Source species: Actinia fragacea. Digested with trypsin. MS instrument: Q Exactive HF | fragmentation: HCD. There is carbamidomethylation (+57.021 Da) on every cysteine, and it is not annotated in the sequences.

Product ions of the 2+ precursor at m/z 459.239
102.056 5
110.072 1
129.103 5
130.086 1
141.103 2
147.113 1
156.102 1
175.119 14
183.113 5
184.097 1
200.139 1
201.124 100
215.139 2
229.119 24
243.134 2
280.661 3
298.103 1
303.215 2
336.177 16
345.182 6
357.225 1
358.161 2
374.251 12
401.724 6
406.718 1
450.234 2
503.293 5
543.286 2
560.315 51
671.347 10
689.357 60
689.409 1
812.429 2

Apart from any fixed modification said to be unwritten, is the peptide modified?
Modifications to report: none.

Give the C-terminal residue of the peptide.
R (arginine).

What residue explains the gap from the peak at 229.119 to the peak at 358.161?
The step is 129.042; glutamate (E) has residue mass 129.043 and matches it.

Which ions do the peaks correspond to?
* 175.119 = y1 +R
* 303.215 = y2 +K
* 374.251 = y3 +A
* 503.293 = y4 +E
* 560.315 = y5 +G
* 280.661 = y5++
* 689.357 = y6 +E
* 345.182 = y6++
* 401.724 = y7++ +L
* 229.119 = b2 +DL
* 358.161 = b3 +E
* 357.225 = y3-NH3
* 543.286 = y5-NH3
* 671.347 = y6-H2O
* 336.177 = y6-H2O++
* 201.124 = a2
* 450.234 = precursor-H2O++
* 200.139 = internal-AK
* 215.139 = internal-LE-CO
* 243.134 = internal-LE
* 102.056 = immonium E

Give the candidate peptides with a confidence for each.
DLEGEAKR
Confidence: confident, 99%
Could also be: none

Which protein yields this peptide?
Myosin heavy chain, striated muscle-like isoform X1 (LOC116299520, A0A6P8IE54, Actinia tenebrosa), residues 1815 to 1822.

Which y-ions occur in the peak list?
y1, y2, y3, y4, y5, y6 and y7.